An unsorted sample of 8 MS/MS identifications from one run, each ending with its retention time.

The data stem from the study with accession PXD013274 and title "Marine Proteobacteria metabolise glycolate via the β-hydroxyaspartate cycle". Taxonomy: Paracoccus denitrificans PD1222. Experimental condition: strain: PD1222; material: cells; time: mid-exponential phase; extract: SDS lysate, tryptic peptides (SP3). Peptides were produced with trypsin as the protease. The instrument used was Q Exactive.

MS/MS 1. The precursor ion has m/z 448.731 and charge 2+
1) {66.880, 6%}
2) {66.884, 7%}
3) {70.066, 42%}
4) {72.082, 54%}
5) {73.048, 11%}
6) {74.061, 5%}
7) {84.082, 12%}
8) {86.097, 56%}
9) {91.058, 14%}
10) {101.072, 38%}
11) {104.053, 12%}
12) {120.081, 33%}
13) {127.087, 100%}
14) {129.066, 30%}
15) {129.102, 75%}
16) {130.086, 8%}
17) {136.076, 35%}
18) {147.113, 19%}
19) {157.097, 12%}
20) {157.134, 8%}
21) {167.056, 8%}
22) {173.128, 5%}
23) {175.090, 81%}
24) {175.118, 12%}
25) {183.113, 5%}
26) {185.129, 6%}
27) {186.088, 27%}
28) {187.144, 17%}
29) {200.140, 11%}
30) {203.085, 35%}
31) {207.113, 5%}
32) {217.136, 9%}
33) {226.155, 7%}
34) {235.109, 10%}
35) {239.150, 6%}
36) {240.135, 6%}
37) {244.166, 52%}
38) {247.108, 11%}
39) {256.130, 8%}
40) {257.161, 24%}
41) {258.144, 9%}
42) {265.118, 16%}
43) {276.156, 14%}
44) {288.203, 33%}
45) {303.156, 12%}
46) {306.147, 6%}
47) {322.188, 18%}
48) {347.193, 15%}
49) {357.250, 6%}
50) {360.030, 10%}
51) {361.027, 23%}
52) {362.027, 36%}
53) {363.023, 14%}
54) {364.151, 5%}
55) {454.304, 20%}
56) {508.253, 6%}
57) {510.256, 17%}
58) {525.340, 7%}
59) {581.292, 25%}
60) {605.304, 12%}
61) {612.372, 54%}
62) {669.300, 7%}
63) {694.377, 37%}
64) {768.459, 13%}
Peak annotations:
175.09,a2
129.10,y1-H2O
86.10,immonium L/I
694.38,y6
203.09,b2
136.08,immonium Y
581.29,y5
147.11,y1
510.26,y4
347.19,y3
276.16,y2
84.08,immonium K-NH3
104.05,immonium M
258.14,y2-H2O
130.09,y1-NH3
306.15,internal AYA
364.15,internal YAE
Suggested sequence: AMLAYAEK (prob. 0.99)
RT (min): 30.7

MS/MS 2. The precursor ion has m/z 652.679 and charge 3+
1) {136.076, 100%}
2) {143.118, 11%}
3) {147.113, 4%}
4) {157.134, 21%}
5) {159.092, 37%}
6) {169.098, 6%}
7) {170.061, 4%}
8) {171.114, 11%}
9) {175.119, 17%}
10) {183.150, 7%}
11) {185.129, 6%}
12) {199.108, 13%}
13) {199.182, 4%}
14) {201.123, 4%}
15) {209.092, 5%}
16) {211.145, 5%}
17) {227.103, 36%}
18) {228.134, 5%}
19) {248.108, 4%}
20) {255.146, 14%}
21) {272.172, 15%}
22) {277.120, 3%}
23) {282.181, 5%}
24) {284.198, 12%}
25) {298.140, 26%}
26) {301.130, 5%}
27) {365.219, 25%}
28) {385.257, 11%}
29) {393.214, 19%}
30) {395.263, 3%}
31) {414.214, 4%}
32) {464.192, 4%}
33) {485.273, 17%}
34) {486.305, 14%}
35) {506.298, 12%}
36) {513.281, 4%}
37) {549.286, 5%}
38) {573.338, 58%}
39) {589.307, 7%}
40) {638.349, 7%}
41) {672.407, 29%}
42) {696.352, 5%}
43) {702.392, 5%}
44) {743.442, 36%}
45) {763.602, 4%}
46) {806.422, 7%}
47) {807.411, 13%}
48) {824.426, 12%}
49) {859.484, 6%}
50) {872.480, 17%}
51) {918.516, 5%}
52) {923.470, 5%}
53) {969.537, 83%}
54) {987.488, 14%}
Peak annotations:
136.08,immonium Y
969.54,y9
573.34,y5
159.09,immonium W
227.10,b2
743.44,y7
672.41,y6
298.14,b3
157.13,internal AI-CO
393.21,b4-H2O
485.27,y9(2+)
872.48,y8
175.12,y1
272.17,y2
255.15,y2-NH3
486.31,y4
987.49,b8
199.11,a2
807.41,b7-NH3
824.43,b7
506.30,b5-H2O
171.11,internal AV
385.26,y3
143.12,internal AV-CO
806.42,b7-H2O
183.15,internal IP-CO
638.35,b6
185.13,internal AI
169.10,internal PA
209.09,b2-H2O
211.15,internal IP
282.18,internal PAI
301.13,internal NW
228.13,internal LN
464.19,internal NWY
414.21,internal LNW
395.26,internal PAIL
Suggested sequence: EPAILNWYPEAVSTIPR (prob. 0.99)
RT (min): 111.0

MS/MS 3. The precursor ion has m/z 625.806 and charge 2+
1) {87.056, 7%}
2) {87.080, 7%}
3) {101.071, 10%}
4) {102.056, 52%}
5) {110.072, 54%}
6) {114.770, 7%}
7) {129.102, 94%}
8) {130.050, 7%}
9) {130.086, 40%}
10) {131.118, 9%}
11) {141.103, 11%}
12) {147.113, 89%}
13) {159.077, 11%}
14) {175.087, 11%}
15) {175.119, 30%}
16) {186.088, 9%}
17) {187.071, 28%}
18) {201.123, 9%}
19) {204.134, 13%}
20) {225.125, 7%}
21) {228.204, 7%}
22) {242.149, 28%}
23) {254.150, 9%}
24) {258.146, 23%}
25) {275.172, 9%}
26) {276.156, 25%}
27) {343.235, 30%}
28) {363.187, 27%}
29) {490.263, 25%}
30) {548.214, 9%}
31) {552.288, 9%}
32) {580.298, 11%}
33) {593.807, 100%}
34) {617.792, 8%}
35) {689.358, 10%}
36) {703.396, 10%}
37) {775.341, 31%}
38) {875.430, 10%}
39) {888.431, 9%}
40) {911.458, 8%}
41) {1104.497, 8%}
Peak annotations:
593.81,parent-CH4SO(2+)
129.10,y1-H2O
147.11,y1
102.06,immonium E
130.09,y1-NH3
775.34,b6
363.19,y3
276.16,y2
258.15,y2-H2O
703.40,y6
888.43,b7
552.29,y9(2+)
548.21,b4
1104.50,b9
911.46,b8-CH4SO
87.06,immonium N
Suggested sequence: M[Oxidation]REDLNLSEK (prob. 0.99)
RT (min): 26.3

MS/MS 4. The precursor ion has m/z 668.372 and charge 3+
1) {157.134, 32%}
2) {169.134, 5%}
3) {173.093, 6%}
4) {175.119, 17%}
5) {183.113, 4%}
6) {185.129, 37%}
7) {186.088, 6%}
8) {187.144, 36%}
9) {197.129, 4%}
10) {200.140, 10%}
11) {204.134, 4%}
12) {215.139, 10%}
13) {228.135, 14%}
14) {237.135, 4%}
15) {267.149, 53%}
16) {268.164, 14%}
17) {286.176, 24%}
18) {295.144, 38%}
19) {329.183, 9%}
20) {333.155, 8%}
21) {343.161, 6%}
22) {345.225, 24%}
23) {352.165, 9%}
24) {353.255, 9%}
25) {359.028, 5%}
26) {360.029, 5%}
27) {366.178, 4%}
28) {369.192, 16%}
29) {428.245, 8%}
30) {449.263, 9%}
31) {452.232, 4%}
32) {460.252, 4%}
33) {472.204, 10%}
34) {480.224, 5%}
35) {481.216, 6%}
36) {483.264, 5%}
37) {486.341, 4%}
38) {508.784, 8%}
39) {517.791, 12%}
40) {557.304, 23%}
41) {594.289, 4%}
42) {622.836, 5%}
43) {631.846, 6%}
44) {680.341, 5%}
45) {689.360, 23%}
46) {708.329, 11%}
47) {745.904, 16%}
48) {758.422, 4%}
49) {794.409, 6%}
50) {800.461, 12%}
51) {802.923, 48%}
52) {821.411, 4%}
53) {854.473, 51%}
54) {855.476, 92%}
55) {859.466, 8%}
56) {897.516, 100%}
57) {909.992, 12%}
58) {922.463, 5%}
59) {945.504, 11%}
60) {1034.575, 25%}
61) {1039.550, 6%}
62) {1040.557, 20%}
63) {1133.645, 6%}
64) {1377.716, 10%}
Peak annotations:
897.52,y8
802.92,y14(2+)
185.13,b2
187.14,internal TI-CO
157.13,a2
1034.58,y9
286.18,b3
689.36,y12(2+)
175.12,y1
745.90,y13(2+)
228.14,internal IN
268.16,b3-H2O
909.99,y16(2+)
517.79,y9(2+)
800.46,y7
945.50,y17(2+)
200.14,internal IN-CO
472.20,internal NIDE
1377.72,y12
215.14,internal TI
449.26,y8(2+)
329.18,internal TIN
859.47,y15(2+)
508.78,y9-H2O(2+)
631.85,y11(2+)
794.41,y14-NH3(2+)
1133.65,y10
173.09,internal AT
186.09,internal GQ
343.16,internal NID
622.84,y11-H2O(2+)
486.34,y4
237.14,internal VH
197.13,internal TI-H2O
366.18,internal EVH
Suggested sequence: IATINIDEVHPGQEVVLR (prob. 0.99)
Probable co-eluting peptide: FFGQPSLPDGLR (2+), giving b2 295.14, y3 345.23, b3 352.17, y4 460.25, b4 480.22, y5 557.30, y8 854.47, y10 1039.55
RT (min): 75.4

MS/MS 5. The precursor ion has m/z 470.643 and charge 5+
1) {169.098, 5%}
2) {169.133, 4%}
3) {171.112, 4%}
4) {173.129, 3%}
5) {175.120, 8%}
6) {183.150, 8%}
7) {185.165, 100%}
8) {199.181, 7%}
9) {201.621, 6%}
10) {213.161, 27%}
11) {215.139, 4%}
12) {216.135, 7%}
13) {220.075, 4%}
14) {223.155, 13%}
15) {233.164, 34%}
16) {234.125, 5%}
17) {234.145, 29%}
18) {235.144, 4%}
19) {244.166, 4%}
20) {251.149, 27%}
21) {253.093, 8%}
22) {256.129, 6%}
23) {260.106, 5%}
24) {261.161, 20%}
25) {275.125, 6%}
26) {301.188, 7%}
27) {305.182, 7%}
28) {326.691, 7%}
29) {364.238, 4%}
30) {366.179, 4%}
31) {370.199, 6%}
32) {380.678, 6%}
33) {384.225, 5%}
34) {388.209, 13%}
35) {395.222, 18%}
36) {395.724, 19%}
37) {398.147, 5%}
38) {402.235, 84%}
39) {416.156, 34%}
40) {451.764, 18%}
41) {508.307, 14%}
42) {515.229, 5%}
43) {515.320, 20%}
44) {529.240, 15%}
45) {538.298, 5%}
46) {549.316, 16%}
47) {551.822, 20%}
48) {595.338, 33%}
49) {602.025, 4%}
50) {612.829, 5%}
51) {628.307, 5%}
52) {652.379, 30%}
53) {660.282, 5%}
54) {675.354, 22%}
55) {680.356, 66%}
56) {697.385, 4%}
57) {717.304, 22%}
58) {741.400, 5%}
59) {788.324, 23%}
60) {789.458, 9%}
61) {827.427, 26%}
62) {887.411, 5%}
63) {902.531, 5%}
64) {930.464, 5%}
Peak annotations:
185.17,a2
402.24,y4
416.16,internal YDH
595.34,y11(2+)
652.38,y6
234.15,y2
251.15,internal HI
213.16,b2
675.35,y12(2+)
515.32,y5
551.82,y10(2+)
395.22,y7(2+)
451.76,y8(2+)
529.24,internal YDHI
508.31,y9(2+)
223.16,internal HI-CO
388.21,internal LHH
253.09,internal DH
216.14,y2-H2O
305.18,y3
326.69,y6(2+)
201.62,y4(2+)
256.13,internal PAS
275.13,internal HH
260.11,internal MGA
628.31,b5
741.40,b6
169.10,internal PA
384.23,y4-H2O
902.53,y8
515.23,internal VYDH
366.18,internal DHI
Suggested sequence: LVYDHIMGAC[Carbamidomethyl]SSLLHHLPASK (prob. 0.99)
RT (min): 74.0

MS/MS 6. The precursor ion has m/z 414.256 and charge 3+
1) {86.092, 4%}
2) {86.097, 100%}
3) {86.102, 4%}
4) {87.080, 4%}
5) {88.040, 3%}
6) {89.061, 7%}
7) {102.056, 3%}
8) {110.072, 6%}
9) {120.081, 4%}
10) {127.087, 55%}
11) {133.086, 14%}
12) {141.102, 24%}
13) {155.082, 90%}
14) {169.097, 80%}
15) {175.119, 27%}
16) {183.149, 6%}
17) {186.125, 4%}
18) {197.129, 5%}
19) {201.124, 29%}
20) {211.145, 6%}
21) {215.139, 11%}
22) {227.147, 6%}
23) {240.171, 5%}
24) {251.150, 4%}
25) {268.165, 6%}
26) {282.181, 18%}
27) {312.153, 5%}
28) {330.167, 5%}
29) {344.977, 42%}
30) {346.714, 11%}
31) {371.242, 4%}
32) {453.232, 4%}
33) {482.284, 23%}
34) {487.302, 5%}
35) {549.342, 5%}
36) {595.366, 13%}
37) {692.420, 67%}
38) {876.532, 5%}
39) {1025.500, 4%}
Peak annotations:
86.10,immonium L/I
155.08,b2
169.10,internal PA
692.42,y6
127.09,a2
175.12,y1
141.10,internal PA-CO
482.28,y4
282.18,internal LPA
595.37,y5
346.71,y6(2+)
268.17,b3
110.07,immonium H
183.15,internal PL-CO
211.15,internal PL
240.17,a3
876.53,y8
487.30,y9(2+)
549.34,b6
251.15,internal IH
Suggested sequence: GPLPALPLGIHR (prob. 0.99)
RT (min): 76.9

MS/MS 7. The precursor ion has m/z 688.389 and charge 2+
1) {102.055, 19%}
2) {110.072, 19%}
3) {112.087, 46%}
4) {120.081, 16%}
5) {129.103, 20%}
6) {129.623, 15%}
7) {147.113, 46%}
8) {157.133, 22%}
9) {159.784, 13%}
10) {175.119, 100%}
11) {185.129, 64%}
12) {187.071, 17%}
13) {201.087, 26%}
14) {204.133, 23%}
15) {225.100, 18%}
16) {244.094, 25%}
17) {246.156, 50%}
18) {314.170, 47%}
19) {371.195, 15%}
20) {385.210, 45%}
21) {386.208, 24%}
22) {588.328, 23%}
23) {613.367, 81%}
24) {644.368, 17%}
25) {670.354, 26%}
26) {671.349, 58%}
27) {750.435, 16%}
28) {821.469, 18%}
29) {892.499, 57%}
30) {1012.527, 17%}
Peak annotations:
613.37,y6
185.13,b2
892.50,y9
314.17,b3
147.11,y1
385.21,b4
201.09,internal AE
204.13,y2
157.13,a2
129.10,y1-H2O
110.07,immonium H
102.06,immonium E
821.47,y8
750.44,y7
371.20,internal AEAV
Suggested sequence: IAEAVAAHPQLAGK (prob. 0.99)
RT (min): 27.7

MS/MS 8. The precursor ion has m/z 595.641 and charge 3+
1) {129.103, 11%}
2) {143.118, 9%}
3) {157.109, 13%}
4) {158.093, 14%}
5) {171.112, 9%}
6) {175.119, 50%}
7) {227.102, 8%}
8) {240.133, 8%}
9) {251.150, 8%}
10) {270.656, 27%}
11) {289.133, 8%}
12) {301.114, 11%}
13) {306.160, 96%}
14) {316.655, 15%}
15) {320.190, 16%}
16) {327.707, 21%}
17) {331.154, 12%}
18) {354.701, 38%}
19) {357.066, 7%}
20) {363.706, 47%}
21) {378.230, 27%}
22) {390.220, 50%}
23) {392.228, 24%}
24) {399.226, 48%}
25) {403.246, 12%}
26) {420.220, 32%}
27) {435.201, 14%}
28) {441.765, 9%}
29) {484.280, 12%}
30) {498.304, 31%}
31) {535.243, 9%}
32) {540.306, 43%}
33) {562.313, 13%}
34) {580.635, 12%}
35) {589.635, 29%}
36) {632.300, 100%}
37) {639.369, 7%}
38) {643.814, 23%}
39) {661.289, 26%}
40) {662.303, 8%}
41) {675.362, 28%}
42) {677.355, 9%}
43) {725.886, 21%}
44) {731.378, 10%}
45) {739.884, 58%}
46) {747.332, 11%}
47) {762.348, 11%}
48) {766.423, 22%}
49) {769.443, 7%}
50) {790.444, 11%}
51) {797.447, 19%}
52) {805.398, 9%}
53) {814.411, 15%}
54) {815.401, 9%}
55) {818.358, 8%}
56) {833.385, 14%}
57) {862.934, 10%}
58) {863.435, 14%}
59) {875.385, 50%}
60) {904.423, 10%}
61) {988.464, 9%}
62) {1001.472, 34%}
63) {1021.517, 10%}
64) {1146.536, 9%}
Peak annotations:
632.30,y6
390.22,b7-H2O(2+)
875.39,y9
175.12,y1
399.23,b7(2+)
363.71,b6(2+)
540.31,b4
354.70,b6-H2O(2+)
420.22,y4
589.64,parent-H2O(3+)
270.66,b4(2+)
797.45,b7
320.19,b5(2+)
316.66,y6(2+)
158.09,y1-NH3
157.11,y1-H2O
403.25,b3
484.28,b9(2+)
747.33,y7
988.46,y10
143.12,internal IG-CO
1146.54,y12
171.11,internal IG
535.24,y5
818.36,y8
639.37,b5
769.44,a7
Suggested sequence: RFVHVSAIGADPDSASR (prob. 0.99)
RT (min): 32.1